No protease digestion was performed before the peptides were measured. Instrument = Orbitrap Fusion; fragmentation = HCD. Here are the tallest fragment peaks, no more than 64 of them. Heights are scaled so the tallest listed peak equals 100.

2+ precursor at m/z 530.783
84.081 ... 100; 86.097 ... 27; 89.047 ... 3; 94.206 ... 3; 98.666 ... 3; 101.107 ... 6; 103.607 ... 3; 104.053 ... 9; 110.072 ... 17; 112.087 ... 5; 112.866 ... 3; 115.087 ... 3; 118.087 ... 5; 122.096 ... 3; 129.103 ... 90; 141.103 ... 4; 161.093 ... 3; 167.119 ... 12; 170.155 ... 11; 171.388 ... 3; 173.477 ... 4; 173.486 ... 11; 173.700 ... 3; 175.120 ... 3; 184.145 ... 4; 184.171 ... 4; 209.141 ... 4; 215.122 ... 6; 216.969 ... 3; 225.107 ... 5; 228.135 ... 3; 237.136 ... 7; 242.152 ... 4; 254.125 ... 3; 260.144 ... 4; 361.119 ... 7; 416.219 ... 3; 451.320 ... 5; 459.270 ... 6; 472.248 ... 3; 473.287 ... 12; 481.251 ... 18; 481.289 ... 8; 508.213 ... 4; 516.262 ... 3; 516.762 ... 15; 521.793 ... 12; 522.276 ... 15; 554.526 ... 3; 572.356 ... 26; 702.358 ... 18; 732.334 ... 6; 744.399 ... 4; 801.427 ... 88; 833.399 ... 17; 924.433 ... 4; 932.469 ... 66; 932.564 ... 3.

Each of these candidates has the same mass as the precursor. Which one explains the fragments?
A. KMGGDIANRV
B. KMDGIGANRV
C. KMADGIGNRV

Select A (KMGGDIANRV).

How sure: 99%
Interpreted peaks: immonium K-NH3 (84.08) | y8 (801.43) | y9 (932.47) | immonium L/I (86.10) | y5 (572.36) | parent-NH3++ (522.28) | immonium M (104.05) | int MGGD (361.12) | a1 (101.11) | y4 (459.27) | y1 (118.09) | immonium R-NH3 (112.09) | b2 (260.14) | y7 (744.40) | b9++ (472.25)